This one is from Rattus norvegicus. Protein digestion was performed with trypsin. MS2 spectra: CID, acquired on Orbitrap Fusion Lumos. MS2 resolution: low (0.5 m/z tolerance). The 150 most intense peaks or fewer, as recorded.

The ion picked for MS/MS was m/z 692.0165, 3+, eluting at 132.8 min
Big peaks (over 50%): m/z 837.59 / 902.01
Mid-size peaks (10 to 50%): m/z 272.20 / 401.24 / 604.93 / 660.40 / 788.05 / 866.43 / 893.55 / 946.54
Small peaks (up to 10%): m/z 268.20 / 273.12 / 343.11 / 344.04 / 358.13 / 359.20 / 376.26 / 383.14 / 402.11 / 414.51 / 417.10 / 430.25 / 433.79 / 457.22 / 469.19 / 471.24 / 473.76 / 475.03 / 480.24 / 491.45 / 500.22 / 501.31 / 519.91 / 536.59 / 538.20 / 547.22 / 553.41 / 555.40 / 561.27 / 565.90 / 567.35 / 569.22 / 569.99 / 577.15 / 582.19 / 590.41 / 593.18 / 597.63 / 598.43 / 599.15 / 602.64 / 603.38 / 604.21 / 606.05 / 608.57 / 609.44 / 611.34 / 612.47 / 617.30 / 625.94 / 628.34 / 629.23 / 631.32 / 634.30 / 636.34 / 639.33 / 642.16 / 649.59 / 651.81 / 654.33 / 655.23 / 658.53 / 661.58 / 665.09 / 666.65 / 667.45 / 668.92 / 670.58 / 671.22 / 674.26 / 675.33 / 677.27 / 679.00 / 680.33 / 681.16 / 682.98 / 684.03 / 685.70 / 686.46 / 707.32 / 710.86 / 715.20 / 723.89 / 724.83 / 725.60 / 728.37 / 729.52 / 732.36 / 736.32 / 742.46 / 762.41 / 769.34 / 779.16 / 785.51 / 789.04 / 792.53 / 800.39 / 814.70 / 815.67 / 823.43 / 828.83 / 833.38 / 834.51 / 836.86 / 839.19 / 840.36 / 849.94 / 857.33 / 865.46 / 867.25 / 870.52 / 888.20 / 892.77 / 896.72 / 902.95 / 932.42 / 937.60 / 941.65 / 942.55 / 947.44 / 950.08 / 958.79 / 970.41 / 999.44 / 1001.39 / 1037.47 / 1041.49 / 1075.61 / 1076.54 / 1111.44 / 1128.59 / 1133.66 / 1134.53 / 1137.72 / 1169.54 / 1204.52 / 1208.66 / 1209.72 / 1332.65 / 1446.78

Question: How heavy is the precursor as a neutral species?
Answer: First m/z − 1.00728, then × 3: 2073.028 Da.

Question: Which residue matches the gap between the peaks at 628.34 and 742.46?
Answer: The residue mass of asparagine (N) is 114.04, which matches the gap of 114.12.

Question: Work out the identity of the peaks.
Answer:
m/z 272.20: y2 +PR
m/z 401.24: y3 +E
m/z 628.34: y5 +QV
m/z 742.46: y6 +N
m/z 870.52: y7 +Q
m/z 999.44: y8 +E
m/z 634.30: b4
m/z 762.41: b5 +Q
m/z 833.38: b6 +A
m/z 946.54: b7 +L
m/z 1075.61: b8 +E
m/z 1332.65: b10 +EQ
m/z 723.89: b11++ +N
m/z 788.05: b12++ +Q
m/z 837.59: b13++ +V
m/z 902.01: b14++ +E
m/z 941.65: b15-H2O++
m/z 500.22: y4 or y8++
m/z 828.83: b13-H2O++ or b13-NH3++
m/z 402.11: y3 iso1
m/z 834.51: b6 iso1
m/z 947.44: b7 iso1
m/z 1076.54: b8 iso1

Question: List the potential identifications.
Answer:
#1 [TMT6plex]-EAGFQALEEQNQVEPR (confident)

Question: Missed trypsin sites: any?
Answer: No, none.